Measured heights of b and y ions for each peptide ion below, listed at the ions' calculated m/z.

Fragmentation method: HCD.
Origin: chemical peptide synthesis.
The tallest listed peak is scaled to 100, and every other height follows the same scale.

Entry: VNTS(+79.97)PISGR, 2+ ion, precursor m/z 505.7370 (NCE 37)
<pre>
m/z=175.119 rel=47.0 label=y1
m/z=214.119 rel=100.0 label=b2
m/z=232.140 rel=32.0 label=y2
m/z=315.166 rel=21.0 label=b3
m/z=319.172 rel=6.0 label=y3
m/z=529.309 rel=10.0 label=y5
m/z=696.308 rel=12.0 label=y6
m/z=797.355 rel=14.0 label=y7
</pre>

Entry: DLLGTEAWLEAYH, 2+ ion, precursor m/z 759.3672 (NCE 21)
<pre>
m/z=156.077 rel=17.0 label=y1
m/z=229.118 rel=97.0 label=b2
m/z=319.140 rel=12.0 label=y2
m/z=342.202 rel=56.0 label=b3
m/z=390.177 rel=31.0 label=y3
m/z=399.224 rel=27.0 label=b4
m/z=500.271 rel=20.0 label=b5
m/z=519.220 rel=41.0 label=y4
m/z=560.259 rel=4.0 label=y9^2
m/z=588.770 rel=3.0 label=y10^2
m/z=629.314 rel=16.0 label=b6
m/z=632.304 rel=44.0 label=y5
m/z=645.312 rel=100.0 label=y11^2
m/z=700.351 rel=29.0 label=b7
m/z=701.854 rel=3.0 label=y12^2
m/z=818.383 rel=55.0 label=y6
m/z=886.430 rel=18.0 label=b8
m/z=889.420 rel=59.0 label=y7
m/z=999.515 rel=13.0 label=b9
m/z=1018.463 rel=47.0 label=y8
m/z=1119.510 rel=25.0 label=y9
m/z=1128.557 rel=6.0 label=b10
m/z=1176.532 rel=90.0 label=y10
m/z=1199.594 rel=2.0 label=b11
m/z=1289.616 rel=13.0 label=y11
</pre>

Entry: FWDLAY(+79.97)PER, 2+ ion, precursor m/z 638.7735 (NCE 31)
<pre>
m/z=175.119 rel=9.0 label=y1
m/z=334.155 rel=20.0 label=b2
m/z=401.214 rel=17.0 label=y3
m/z=414.686 rel=2.0 label=y6^2
m/z=449.182 rel=27.0 label=b3
m/z=565.239 rel=1.0 label=y8^2
m/z=644.244 rel=20.0 label=y4
m/z=715.281 rel=44.0 label=y5
m/z=828.365 rel=39.0 label=y6
m/z=943.392 rel=100.0 label=y7
m/z=1129.471 rel=6.0 label=y8
</pre>

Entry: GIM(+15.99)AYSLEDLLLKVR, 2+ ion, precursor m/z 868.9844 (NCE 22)
<pre>
m/z=171.113 rel=6.0 label=b2
m/z=175.119 rel=30.0 label=y1
m/z=274.187 rel=26.0 label=y2
m/z=318.148 rel=53.0 label=b3
m/z=389.185 rel=44.0 label=b4
m/z=402.282 rel=36.0 label=y3
m/z=515.366 rel=33.0 label=y4
m/z=552.249 rel=35.0 label=b5
m/z=628.450 rel=14.0 label=y5
m/z=639.281 rel=19.0 label=b6
m/z=710.414 rel=20.0 label=y12^2
m/z=741.535 rel=48.0 label=y6
m/z=752.365 rel=9.0 label=b7
m/z=783.932 rel=100.0 label=y13^2
m/z=840.474 rel=13.0 label=y14^2
m/z=856.561 rel=38.0 label=y7
m/z=881.407 rel=18.0 label=b8
m/z=985.604 rel=38.0 label=y8
m/z=996.434 rel=24.0 label=b9
m/z=1098.688 rel=27.0 label=y9
m/z=1185.720 rel=95.0 label=y10
m/z=1222.602 rel=12.0 label=b11
m/z=1335.687 rel=14.0 label=b12
m/z=1348.783 rel=40.0 label=y11
m/z=1419.821 rel=31.0 label=y12
m/z=1562.850 rel=8.0 label=b14
</pre>

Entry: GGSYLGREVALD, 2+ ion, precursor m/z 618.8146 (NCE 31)
<pre>
m/z=134.045 rel=9.0 label=y1
m/z=202.082 rel=6.0 label=b3
m/z=247.129 rel=35.0 label=y2
m/z=318.166 rel=4.0 label=y3
m/z=365.146 rel=4.0 label=b4
m/z=460.235 rel=5.0 label=b9^2
m/z=495.754 rel=8.0 label=b10^2
m/z=518.277 rel=6.0 label=y9^2
m/z=691.352 rel=4.0 label=b7
m/z=759.400 rel=51.0 label=y7
m/z=820.395 rel=16.0 label=b8
m/z=872.484 rel=30.0 label=y8
m/z=919.463 rel=27.0 label=b9
m/z=990.500 rel=100.0 label=b10
m/z=1035.547 rel=8.0 label=y9
m/z=1103.584 rel=6.0 label=b11
</pre>

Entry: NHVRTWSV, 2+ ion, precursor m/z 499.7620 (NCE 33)
<pre>
m/z=118.086 rel=16.0 label=y1
m/z=205.118 rel=26.0 label=y2
m/z=252.109 rel=55.0 label=b2
m/z=254.143 rel=3.0 label=b4^2
m/z=304.667 rel=5.0 label=b5^2
m/z=351.178 rel=5.0 label=b3
m/z=391.198 rel=3.0 label=y3
m/z=397.706 rel=9.0 label=b6^2
m/z=441.222 rel=10.0 label=b7^2
m/z=442.741 rel=44.0 label=y7^2
m/z=507.279 rel=5.0 label=b4
m/z=608.326 rel=9.0 label=b5
m/z=648.346 rel=52.0 label=y5
m/z=747.415 rel=100.0 label=y6
m/z=794.406 rel=10.0 label=b6
m/z=881.438 rel=6.0 label=b7
m/z=884.474 rel=4.0 label=y7
</pre>

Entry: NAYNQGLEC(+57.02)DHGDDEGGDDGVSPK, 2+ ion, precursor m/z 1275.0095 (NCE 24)
<pre>
m/z=147.113 rel=8.6 label=y1
m/z=244.166 rel=28.6 label=y2
m/z=331.198 rel=60.0 label=y3
m/z=349.151 rel=11.4 label=b3
m/z=487.287 rel=100.0 label=y5
m/z=591.252 rel=8.6 label=b5
m/z=602.314 rel=45.7 label=y6
m/z=774.363 rel=8.6 label=y8
m/z=831.384 rel=22.9 label=y9
m/z=960.427 rel=34.3 label=y10
m/z=1043.916 rel=20.0 label=y20^2
m/z=1075.454 rel=22.9 label=y11
m/z=1100.938 rel=20.0 label=y21^2
m/z=1153.430 rel=20.0 label=b22^2
m/z=1165.458 rel=17.1 label=b10
m/z=1182.469 rel=28.6 label=y22^2
m/z=1217.988 rel=11.4 label=y23^2
m/z=1247.502 rel=22.9 label=y13
m/z=1302.517 rel=14.3 label=b11
m/z=1359.538 rel=8.6 label=b12
m/z=1384.561 rel=25.7 label=y14
m/z=1474.565 rel=14.3 label=b13
m/z=1589.592 rel=28.6 label=b14
m/z=1659.619 rel=8.6 label=y16
m/z=1718.635 rel=14.3 label=b15
</pre>

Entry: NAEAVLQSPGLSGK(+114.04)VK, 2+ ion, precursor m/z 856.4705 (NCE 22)
<pre>
m/z=147.113 rel=4.0 label=y1
m/z=186.087 rel=7.0 label=b2
m/z=246.181 rel=6.0 label=y2
m/z=315.130 rel=8.0 label=b3
m/z=386.167 rel=33.0 label=b4
m/z=485.235 rel=59.0 label=b5
m/z=545.341 rel=8.0 label=y4
m/z=598.320 rel=31.0 label=b6
m/z=632.373 rel=9.0 label=y5
m/z=663.891 rel=7.0 label=y12^2
m/z=699.409 rel=10.0 label=y13^2
m/z=726.378 rel=24.0 label=b7
m/z=763.930 rel=14.0 label=y14^2
m/z=813.410 rel=48.0 label=b8
m/z=899.531 rel=95.0 label=y8
m/z=986.563 rel=100.0 label=y9
m/z=1080.568 rel=6.0 label=b11
m/z=1114.621 rel=57.0 label=y10
m/z=1227.706 rel=55.0 label=y11
m/z=1326.774 rel=19.0 label=y12
m/z=1466.760 rel=5.0 label=b14
</pre>

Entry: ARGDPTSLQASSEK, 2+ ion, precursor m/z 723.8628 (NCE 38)
<pre>
m/z=147.113 rel=32.0 label=y1
m/z=228.146 rel=3.0 label=b2
m/z=276.155 rel=10.0 label=y2
m/z=343.167 rel=2.0 label=b7^2
m/z=363.187 rel=22.0 label=y3
m/z=399.709 rel=3.0 label=b8^2
m/z=400.194 rel=100.0 label=b4
m/z=450.219 rel=20.0 label=y4
m/z=463.738 rel=8.0 label=b9^2
m/z=499.257 rel=8.0 label=b10^2
m/z=521.257 rel=12.0 label=y5
m/z=598.294 rel=9.0 label=b6
m/z=649.315 rel=3.0 label=y6
m/z=685.326 rel=24.0 label=b7
m/z=762.399 rel=2.0 label=y7
m/z=798.410 rel=28.0 label=b8
m/z=849.431 rel=2.0 label=y8
m/z=926.469 rel=22.0 label=b9
m/z=997.506 rel=13.0 label=b10
m/z=1047.532 rel=13.0 label=y10
m/z=1084.538 rel=7.0 label=b11
m/z=1171.570 rel=4.0 label=b12
m/z=1219.580 rel=3.0 label=y12
m/z=1300.613 rel=9.0 label=b13
</pre>

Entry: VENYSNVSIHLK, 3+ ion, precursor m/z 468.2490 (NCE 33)
<pre>
m/z=147.113 rel=12.0 label=y1
m/z=229.118 rel=43.0 label=b2
m/z=255.674 rel=2.0 label=y4^2
m/z=260.197 rel=20.0 label=y2
m/z=299.190 rel=5.0 label=y5^2
m/z=343.161 rel=23.0 label=b3
m/z=348.724 rel=3.0 label=y6^2
m/z=397.256 rel=59.0 label=y3
m/z=405.745 rel=1.0 label=y7^2
m/z=449.261 rel=3.0 label=y8^2
m/z=506.225 rel=7.0 label=b4
m/z=510.340 rel=24.0 label=y4
m/z=530.793 rel=4.0 label=y9^2
m/z=587.814 rel=2.0 label=y10^2
m/z=593.257 rel=2.0 label=b5
m/z=597.372 rel=100.0 label=y5
m/z=652.336 rel=1.0 label=y11^2
m/z=696.440 rel=28.0 label=y6
m/z=707.299 rel=5.0 label=b6
m/z=810.483 rel=24.0 label=y7
m/z=897.515 rel=46.0 label=y8
m/z=1060.579 rel=7.0 label=y9
</pre>

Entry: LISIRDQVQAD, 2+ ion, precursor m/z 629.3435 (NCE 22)
<pre>
m/z=134.045 rel=14.0 label=y1
m/z=205.082 rel=58.0 label=y2
m/z=227.175 rel=60.0 label=b2
m/z=314.207 rel=7.0 label=b3
m/z=333.140 rel=36.0 label=y3
m/z=432.209 rel=6.0 label=y4
m/z=463.277 rel=5.0 label=b8^2
m/z=516.259 rel=6.0 label=y9^2
m/z=527.306 rel=100.0 label=b9^2
m/z=562.825 rel=82.0 label=b10^2
m/z=572.801 rel=7.0 label=y10^2
m/z=583.393 rel=8.0 label=b5
m/z=826.478 rel=17.0 label=b7
m/z=831.396 rel=11.0 label=y7
m/z=925.547 rel=69.0 label=b8
m/z=944.480 rel=5.0 label=y8
m/z=1031.512 rel=90.0 label=y9
m/z=1053.605 rel=49.0 label=b9
</pre>

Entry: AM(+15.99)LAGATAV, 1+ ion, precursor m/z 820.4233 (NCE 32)
<pre>
m/z=189.123 rel=8.0 label=y2
m/z=219.080 rel=76.0 label=b2
m/z=290.171 rel=9.0 label=y3
m/z=332.164 rel=100.0 label=b3
m/z=403.201 rel=31.0 label=b4
m/z=418.230 rel=3.0 label=y5
m/z=460.222 rel=28.0 label=b5
m/z=489.267 rel=8.0 label=y6
m/z=531.260 rel=28.0 label=b6
m/z=602.351 rel=5.0 label=y7
m/z=632.307 rel=16.0 label=b7
m/z=703.344 rel=6.0 label=b8
</pre>

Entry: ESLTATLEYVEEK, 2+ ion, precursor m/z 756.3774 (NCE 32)
<pre>
m/z=147.113 rel=12.0 label=y1
m/z=217.082 rel=33.0 label=b2
m/z=276.155 rel=25.0 label=y2
m/z=330.166 rel=9.0 label=b3
m/z=405.198 rel=36.0 label=y3
m/z=431.214 rel=10.0 label=b4
m/z=455.232 rel=2.0 label=y7^2
m/z=502.251 rel=2.0 label=b5
m/z=504.266 rel=36.0 label=y4
m/z=603.298 rel=2.0 label=b6
m/z=667.330 rel=55.0 label=y5
m/z=716.383 rel=2.0 label=b7
m/z=796.372 rel=59.0 label=y6
m/z=909.456 rel=52.0 label=y7
m/z=1010.504 rel=100.0 label=y8
m/z=1081.541 rel=79.0 label=y9
m/z=1182.589 rel=68.0 label=y10
m/z=1295.673 rel=11.0 label=y11
m/z=1382.705 rel=2.0 label=y12
</pre>

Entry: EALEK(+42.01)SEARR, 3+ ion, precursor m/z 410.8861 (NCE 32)
<pre>
m/z=175.119 rel=10.0 label=y1
m/z=201.087 rel=3.0 label=b2
m/z=201.632 rel=10.0 label=y3^2
m/z=266.154 rel=2.0 label=y4^2
m/z=309.670 rel=18.0 label=y5^2
m/z=394.722 rel=56.0 label=y6^2
m/z=402.257 rel=3.0 label=y3
m/z=459.244 rel=100.0 label=y7^2
m/z=515.786 rel=57.0 label=y8^2
m/z=551.304 rel=10.0 label=y9^2
m/z=618.332 rel=3.0 label=y5
</pre>